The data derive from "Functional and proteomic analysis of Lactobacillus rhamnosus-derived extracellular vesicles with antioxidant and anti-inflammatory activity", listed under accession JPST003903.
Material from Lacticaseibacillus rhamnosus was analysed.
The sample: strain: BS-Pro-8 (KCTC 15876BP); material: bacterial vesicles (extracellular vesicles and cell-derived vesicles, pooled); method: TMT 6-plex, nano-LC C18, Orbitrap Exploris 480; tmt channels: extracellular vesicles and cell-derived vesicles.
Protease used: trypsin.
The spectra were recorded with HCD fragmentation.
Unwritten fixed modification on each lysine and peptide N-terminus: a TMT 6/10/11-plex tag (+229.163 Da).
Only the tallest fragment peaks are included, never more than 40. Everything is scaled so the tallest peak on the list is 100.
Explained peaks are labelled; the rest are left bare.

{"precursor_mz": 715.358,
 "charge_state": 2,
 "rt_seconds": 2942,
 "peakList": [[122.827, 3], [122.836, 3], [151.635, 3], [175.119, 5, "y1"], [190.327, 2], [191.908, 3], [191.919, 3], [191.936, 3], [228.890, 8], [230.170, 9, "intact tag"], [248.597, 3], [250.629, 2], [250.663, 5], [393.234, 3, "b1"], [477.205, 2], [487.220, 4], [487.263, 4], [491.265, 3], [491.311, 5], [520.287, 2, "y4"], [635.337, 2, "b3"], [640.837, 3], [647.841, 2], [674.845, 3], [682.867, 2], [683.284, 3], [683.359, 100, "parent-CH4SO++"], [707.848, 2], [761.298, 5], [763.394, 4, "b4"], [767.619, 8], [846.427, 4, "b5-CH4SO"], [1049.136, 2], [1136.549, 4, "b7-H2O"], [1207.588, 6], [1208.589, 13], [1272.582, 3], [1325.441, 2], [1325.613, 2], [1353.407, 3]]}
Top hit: YQNQM(+15.99)PFTR
Posterior probability: 90%
Calculated monoisotopic mass: 1428.7023 Da | Cleavages seen: 5 of 8 | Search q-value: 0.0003 | Neutral mass: 1428.701 Da | Residues the ladder does not order: Q2-N3, P6-T8